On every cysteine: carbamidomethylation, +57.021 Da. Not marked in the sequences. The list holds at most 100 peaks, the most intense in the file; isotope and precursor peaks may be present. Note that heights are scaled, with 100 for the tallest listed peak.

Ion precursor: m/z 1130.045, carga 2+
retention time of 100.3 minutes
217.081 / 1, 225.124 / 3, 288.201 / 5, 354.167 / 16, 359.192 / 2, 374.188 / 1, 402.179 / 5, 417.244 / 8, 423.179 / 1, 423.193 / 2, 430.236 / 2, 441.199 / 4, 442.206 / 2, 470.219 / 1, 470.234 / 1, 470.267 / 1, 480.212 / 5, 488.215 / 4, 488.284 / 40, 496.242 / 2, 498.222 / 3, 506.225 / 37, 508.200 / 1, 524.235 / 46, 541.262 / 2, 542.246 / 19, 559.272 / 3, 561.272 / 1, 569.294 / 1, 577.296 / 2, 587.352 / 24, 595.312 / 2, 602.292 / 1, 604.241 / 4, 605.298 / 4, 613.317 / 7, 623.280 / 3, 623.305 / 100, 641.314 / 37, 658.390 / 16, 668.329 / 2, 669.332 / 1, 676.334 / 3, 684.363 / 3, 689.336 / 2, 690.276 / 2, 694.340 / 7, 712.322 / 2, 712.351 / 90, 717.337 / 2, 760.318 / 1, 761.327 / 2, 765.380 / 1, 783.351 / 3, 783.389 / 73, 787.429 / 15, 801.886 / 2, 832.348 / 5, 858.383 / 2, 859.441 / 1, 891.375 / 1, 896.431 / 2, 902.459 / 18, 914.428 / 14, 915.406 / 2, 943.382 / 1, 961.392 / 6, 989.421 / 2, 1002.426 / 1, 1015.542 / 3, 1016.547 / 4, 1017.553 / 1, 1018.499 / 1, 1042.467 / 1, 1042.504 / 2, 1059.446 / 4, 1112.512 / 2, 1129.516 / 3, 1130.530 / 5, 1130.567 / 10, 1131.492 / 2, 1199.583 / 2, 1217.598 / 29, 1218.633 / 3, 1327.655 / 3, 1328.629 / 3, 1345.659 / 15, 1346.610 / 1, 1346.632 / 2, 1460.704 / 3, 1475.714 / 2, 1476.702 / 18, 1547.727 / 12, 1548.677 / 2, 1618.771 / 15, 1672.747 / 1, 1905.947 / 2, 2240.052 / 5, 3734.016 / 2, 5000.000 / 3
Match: (-17.03)-QLESTVAAMQADLDEAITELK
Estimated confidence: fairly high
Other possibilities: none in contention
Modifications: cyclisation to pyroglutamate on the N-terminus
Chemical formula: C96H159N23O37S
Theoretical neutral mass: 2258.0988 Da
Matched intensity: 52%
Bond coverage: 9 of 20
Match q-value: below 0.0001
Order not shown by the fragments: Q1-L2, A11-K21
Interpreted peaks: 623.305: b(6)-H2O, 712.351: b(7), 783.389: b(8), 524.235: b(5)-H2O, 641.314: b(6), 542.246: b(5), 354.167: b(3), 914.428: b(9), 694.340: b(7)-H2O, 613.317: a(6), 402.179: internal AAMQ, 441.199: b(4), 225.124: b(2), 1327.655: y(12)-H2O, 359.192: internal STVA, 442.206: b(4) isotope, 896.431: b(9)-H2O, 1905.947: y(18), 423.193: b(4)-H2O, 1042.504: b(10), 859.441: y(16)++, 765.380: b(8)-H2O, 217.081: internal ES

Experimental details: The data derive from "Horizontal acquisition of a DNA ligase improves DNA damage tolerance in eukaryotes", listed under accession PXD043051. Sample from Adineta vaga. Conditions of this sample: material: whole animal soluble protein extract. The peptides result from digestion with trypsin. Run on timsTOF Pro.